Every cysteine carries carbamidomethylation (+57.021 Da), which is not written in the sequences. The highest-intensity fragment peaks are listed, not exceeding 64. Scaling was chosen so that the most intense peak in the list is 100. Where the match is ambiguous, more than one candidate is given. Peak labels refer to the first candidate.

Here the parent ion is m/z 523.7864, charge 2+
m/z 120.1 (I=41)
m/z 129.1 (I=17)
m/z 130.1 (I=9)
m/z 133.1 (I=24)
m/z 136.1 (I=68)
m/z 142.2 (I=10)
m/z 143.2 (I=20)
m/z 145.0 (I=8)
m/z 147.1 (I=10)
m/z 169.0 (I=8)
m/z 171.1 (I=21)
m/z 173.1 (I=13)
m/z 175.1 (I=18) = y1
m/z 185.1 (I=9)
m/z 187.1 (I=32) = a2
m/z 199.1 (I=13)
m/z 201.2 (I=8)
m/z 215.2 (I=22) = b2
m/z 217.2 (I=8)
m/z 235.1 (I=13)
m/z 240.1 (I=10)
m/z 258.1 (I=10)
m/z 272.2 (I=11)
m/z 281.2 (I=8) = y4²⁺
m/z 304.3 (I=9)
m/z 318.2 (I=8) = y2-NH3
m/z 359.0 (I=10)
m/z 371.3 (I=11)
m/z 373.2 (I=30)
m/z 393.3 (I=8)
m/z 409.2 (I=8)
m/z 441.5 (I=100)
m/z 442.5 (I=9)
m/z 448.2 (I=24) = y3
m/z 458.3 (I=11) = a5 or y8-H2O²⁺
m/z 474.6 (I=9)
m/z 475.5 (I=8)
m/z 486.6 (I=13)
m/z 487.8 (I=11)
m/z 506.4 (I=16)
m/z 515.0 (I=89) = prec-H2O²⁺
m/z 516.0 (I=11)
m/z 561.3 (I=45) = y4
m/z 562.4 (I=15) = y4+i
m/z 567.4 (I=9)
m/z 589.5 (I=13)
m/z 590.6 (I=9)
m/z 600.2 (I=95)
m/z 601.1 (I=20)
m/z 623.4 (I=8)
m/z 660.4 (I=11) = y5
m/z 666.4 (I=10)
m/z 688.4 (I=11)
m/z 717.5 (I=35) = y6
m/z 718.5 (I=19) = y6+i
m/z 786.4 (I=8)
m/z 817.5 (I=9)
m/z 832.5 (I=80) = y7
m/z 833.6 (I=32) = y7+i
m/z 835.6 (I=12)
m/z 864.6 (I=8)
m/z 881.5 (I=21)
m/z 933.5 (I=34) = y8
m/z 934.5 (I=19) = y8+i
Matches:
  LTDGVILCR (very high, 99%)
PTMs: only the fixed ones | Molecular formula: C44H79N13O14S | Error: -0.7 ppm | Cleavages seen: 7 of 8 | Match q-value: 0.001 | Protein match: Transgelin (A0A913WXJ1) | Location: 56-64 | Species: Exaiptasia diaphana

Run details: Origin (species): Exaiptasia diaphana. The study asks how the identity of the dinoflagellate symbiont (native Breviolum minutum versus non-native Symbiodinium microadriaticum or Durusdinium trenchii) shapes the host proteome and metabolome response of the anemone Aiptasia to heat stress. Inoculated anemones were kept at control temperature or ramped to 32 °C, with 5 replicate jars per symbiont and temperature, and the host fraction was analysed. The sample: material: host tissue fraction (symbionts removed). Digestion enzyme: trypsin. The instrument was Orbitrap Fusion Lumos, and the fragmentation method was HCD. Low-resolution MS/MS; allow 0.5 m/z on fragment masses.